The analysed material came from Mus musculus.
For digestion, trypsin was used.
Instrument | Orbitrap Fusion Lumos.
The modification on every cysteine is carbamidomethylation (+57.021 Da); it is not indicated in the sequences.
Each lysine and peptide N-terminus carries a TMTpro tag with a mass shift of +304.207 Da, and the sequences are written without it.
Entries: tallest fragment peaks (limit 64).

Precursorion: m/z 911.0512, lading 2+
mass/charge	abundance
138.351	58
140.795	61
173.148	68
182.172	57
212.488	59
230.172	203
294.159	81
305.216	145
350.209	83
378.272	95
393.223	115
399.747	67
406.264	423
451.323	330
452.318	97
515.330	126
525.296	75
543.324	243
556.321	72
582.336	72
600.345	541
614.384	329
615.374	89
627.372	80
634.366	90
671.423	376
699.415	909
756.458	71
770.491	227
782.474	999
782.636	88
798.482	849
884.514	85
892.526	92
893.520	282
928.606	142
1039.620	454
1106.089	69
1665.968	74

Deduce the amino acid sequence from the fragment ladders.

The precursor has m/z 911.0512 and charge 2+, which gives a neutral mass of 1820.088 Da.

y series, read from the C-terminus, beginning at water plus a proton (19.018):
y1 451.323: +432.305 = K(+304.21)
y2 614.384: +163.061 = Y
y4 782.474: +168.090 = a gap that could be A + P
Delta mass, final y ion to intact peptide (MH+): 1038.62 = a gap (residues unknown)

b series, N-terminal residue first, counted from a proton (1.007):
b1 406.264: +405.257 = T with the terminal +304.21
b2 543.324: +137.060 = H
b3 600.345: +57.021 = G
b4 699.415: +99.070 = V
b5 798.482: +99.067 = V
b7 1039.620: +241.138 = a gap that could be L/I + Q

From these steps alone: THGVV[gap 241.138][gap 168.090]YK.

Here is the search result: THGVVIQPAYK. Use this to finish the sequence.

The gap of 241.138 is IQ, calculated 241.143.
The gap of 168.090 is PA, calculated 168.090.
Whole peptide: calculated 1820.081 Da, measured 1820.088.

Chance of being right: 99%
Marked peaks: 451.323 -> y1, 614.384 -> y2, 782.474 -> y4, 406.264 -> b1, 543.324 -> b2, 600.345 -> b3, 699.415 -> b4, 798.482 -> b5, 399.747 -> b5^2, 1039.620 -> b7, 893.520 -> y5-NH3, 582.336 -> b3-H2O, 378.272 -> a1, 515.330 -> a2, 671.423 -> a4, 770.491 -> a5, 294.159 -> int. HGV, 393.223 -> int. HGVV, 305.216 -> intact tag